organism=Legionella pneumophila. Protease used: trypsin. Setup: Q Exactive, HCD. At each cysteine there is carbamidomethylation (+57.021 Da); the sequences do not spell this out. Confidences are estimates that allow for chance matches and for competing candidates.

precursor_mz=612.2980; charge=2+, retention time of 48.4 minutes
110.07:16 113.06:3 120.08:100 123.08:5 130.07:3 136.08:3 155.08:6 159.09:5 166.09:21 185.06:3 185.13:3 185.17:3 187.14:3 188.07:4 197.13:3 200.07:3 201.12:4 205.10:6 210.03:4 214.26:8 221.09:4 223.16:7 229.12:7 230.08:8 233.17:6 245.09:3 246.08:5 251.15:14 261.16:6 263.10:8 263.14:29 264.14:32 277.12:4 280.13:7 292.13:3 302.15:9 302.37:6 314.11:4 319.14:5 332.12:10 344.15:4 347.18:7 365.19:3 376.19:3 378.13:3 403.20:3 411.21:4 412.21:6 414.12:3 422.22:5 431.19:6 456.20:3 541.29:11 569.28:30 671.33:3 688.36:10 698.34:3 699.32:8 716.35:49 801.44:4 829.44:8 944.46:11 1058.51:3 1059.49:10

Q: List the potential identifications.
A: HLNGFFLDNF, 0.99

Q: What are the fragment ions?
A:
166.09  y1
280.13  y2
251.15  b2
365.19  b3
422.22  b4
569.28  b5
716.35  b6
829.44  b7
944.46  b8
1058.51  b9
263.10  y2-NH3
378.13  y3-NH3
347.18  b3-H2O
698.34  b6-H2O
699.32  b6-NH3
223.16  a2
541.29  a5
688.36  a6
801.44  a7
201.12  LD-CO internal
205.10  GF internal
229.12  LD internal
230.08  DN internal
233.17  FL-CO internal
261.16  FL internal
319.14  NGF internal
376.19  FLD internal
110.07  immonium H
120.08  immonium F

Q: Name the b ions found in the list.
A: b2, b3, b4, b5, b6, b7, b8 and b9.

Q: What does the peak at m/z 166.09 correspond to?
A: Assignment for m/z 166.09: y1, i.e. the last residue (F), charge 1+.

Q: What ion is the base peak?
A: Assignment for m/z 120.08: immonium F, i.e. the immonium ion of phenylalanine.

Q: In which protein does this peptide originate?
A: Lpg1974 family pore-forming outer membrane protein (O6C86_12455, A0AAP3HF95), residues 162 to 171 (other genes whose proteins hold it: 6).